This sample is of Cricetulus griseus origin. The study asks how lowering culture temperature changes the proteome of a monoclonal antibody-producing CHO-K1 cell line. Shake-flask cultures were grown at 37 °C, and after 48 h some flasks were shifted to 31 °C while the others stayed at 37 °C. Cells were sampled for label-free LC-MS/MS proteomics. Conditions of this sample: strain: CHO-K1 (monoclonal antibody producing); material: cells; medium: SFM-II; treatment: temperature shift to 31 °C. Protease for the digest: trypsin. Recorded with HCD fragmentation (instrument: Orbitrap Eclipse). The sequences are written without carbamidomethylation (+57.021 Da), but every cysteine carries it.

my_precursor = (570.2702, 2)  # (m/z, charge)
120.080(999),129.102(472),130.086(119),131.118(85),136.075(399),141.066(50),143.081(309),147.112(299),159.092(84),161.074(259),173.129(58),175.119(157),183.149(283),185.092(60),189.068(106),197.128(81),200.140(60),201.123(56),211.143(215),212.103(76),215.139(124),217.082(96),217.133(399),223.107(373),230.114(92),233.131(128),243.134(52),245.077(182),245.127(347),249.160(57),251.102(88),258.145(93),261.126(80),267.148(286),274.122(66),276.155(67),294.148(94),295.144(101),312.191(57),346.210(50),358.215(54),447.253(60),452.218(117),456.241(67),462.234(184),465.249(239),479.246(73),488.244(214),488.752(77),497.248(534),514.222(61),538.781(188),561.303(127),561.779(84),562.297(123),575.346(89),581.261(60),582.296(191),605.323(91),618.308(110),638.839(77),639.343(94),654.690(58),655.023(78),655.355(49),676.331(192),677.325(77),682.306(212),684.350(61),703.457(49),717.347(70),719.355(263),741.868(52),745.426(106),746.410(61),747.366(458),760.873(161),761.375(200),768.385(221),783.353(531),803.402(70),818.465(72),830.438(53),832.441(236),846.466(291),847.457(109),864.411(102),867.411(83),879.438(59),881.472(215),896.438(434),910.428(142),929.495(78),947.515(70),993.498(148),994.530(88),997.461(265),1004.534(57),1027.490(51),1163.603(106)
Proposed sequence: AASYADVWEK
Reliability: secure
Calculated monoisotopic mass: 1138.5295 Da
Error: -3.2 ppm
Explained intensity: 22%
Bond coverage: 8 of 9
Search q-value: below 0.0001
Stretches of unproven order: none
Peak assignments:
- 147.112: y1
- 276.155: y2
- 462.234: y3
- 561.303: y4
- 676.331: y5
- 747.366: y6
- 910.428: y7
- 997.461: y8
- 143.081: b2
- 230.114: b3
- 129.102: y1-18
- 130.086: y1-17
- 258.145: y2-18
- 212.103: b3-18
- 136.075: Imm-Y
- 159.092: Imm-W
Likely also present: DQTKPTPLILDEQGR, charge 3, m/z 570.97; its peaks: y1 175.119, y6 717.347, b7 768.385, y7 830.438, b8 881.472